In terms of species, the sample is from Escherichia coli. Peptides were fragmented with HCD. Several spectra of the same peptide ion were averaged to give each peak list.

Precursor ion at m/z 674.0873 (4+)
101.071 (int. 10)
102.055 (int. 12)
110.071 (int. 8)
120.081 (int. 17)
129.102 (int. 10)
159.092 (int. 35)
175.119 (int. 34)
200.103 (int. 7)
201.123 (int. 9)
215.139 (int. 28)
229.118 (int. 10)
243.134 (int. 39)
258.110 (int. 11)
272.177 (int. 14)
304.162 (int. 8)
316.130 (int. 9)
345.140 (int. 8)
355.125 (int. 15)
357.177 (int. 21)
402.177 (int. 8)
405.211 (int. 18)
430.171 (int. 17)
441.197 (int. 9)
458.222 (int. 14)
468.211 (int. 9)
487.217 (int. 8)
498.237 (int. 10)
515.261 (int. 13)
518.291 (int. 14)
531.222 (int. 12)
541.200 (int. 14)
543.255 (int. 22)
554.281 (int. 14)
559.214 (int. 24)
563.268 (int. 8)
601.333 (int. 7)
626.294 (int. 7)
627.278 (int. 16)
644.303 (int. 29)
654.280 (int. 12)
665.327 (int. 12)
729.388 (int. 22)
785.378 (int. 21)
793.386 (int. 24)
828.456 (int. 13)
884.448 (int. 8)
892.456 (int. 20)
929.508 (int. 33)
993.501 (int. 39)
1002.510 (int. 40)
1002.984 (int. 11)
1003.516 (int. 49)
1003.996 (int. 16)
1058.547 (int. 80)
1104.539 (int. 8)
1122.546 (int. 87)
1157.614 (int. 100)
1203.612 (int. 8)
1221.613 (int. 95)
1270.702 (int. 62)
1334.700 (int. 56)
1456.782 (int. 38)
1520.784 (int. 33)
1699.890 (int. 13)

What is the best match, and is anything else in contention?
- AGANM(+15.99)VKIEGGEWLVETVQM(+15.99)LTER: 90%
- AGANMVKIEGGEW(+15.99)LVETVQM(+15.99)LTER: 10%

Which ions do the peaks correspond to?
a(2)	101.071
immonium E	102.055
immonium W	159.092
y(1)	175.119
b(3)	200.103
int TV	201.123
int LT	215.139
int VE	229.118
int IE	243.134
y(2)	304.162
int EW	316.130
int IEGG	357.177
y(3)	405.211
int GGEW	430.171
int ETVQ	458.222
y(4)	518.291
y(5)-CH4SO	601.333
y(5)	665.327
y(6)-CH4SO	729.388
y(6)	793.386
y(7)-CH4SO	828.456
y(7)	892.456
y(8)-CH4SO	929.508
y(8)	993.501
y(18)-H2O²⁺	1058.547
y(9)-H2O	1104.539
y(9)	1122.546
y(10)-CH4SO	1157.614
y(10)-H2O	1203.612
y(10)	1221.613
y(11)-CH4SO	1270.702
y(11)	1334.700
y(12)-CH4SO	1456.782
y(12)	1520.784

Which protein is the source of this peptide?
3-methyl-2-oxobutanoate hydroxymethyltransferase (panB, P31057), residues 106 to 129.